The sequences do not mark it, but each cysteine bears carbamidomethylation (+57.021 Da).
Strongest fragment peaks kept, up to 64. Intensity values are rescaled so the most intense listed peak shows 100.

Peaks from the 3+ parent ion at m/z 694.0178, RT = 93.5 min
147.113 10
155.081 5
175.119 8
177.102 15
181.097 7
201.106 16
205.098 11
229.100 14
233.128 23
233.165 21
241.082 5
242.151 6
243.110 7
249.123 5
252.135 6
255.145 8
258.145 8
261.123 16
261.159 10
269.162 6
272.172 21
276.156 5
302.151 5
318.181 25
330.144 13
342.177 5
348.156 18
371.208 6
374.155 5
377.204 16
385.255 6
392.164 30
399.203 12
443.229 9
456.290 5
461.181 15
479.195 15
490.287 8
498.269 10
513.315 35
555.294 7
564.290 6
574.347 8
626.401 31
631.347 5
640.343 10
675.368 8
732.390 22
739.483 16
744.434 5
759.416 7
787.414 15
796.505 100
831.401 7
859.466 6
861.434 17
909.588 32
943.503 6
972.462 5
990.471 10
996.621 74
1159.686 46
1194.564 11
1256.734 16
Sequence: LFGAPPGFVGFEEGGQLTEK
Conf.: near certain
Other contenders: none in contention
Monoisotopic mass: 2079.0313 Da; Precursor mass error: +0.1 ppm; Backbone bonds with an ion: 14 of 19; Observed mass: 2079.032 Da; Residues whose order the peaks leave open: L1-F2, A4-G7, G15-Q16
Assignments:
mz,ion
318.181,b3
732.390,y7
233.165,a2
861.434,y8
377.204,y3
787.414,b8
399.203,internal-PPGF
1194.564,y11
261.159,b2
498.269,internal-PPGFV
990.471,y9
147.113,y1
640.343,b7
675.368,y6
490.287,y4
258.145,y2-H2O
243.110,internal-GGQ
555.294,internal-PPGFVG
759.416,a8
252.135,internal-PPG
943.503,b10
371.208,b4-H2O
276.156,y2
972.462,y9-H2O
302.151,internal-PGF
Apparently also in the isolation window: MPYSIGLLGAIPR, 2+, precursor 694.39. Ions: y1 175.119, b2 229.100, y2 272.172, y3 385.255, b3 392.164, y4 456.290, b4 479.195, y5 513.315, y6 626.401, y7 739.483, y8 796.505, y9 909.588, y10 996.621, y11 1159.686, y12 1256.734

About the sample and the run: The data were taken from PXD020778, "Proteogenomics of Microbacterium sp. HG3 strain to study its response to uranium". The sample was sourced from Microbacterium sp. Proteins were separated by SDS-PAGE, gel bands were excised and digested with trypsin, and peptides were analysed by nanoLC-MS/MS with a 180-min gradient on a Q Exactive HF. Experimental condition: strain: HG3. Proteins were digested with trypsin. Instrument = Q Exactive HF.